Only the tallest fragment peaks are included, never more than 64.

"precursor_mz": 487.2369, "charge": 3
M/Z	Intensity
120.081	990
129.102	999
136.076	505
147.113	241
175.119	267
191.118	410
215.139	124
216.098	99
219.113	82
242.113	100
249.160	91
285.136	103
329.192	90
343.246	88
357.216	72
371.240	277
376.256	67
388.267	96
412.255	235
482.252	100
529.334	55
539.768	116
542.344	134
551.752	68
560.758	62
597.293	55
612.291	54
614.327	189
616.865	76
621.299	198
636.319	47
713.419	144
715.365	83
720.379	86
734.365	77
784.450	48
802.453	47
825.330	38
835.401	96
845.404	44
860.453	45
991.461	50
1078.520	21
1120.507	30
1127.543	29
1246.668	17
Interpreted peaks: 147.113 [y1 +K], 720.379 [y6], 835.401 [y7 +D], 482.252 [y8^2 +K], 1078.520 [y9 +D], 539.768 [y9^2], 621.299 [y10^2 +Y], 219.113 [b2 +AF], 129.102 [y1-H2O], 612.291 [y10-H2O^2], 191.118 [a2], 120.081 [imm. F], 136.076 [imm. Y]
Proposed peptide: AFYDKDGSRWSK
Confidence in the match: secure
PTMs: none
Chemical formula: C66H94N18O20
Theoretical neutral mass: 1458.6892 Da
Intensity explained: 56%
Protein match: Putative ATP-dependent RNA helicase Pl10 (D1Pas1, P16381)
Protein positions: 51-62
Protein's organism: Mus musculus
Stretches of unproven order: A1-F2, G7-S11

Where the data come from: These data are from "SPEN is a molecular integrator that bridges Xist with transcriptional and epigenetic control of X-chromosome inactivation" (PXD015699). The sample originates from Mus musculus. The sample: material: nuclear extract; extract: GFP-trap immunoprecipitate. Peptides were produced with trypsin as the protease. Measured on Q Exactive HF-X (HCD).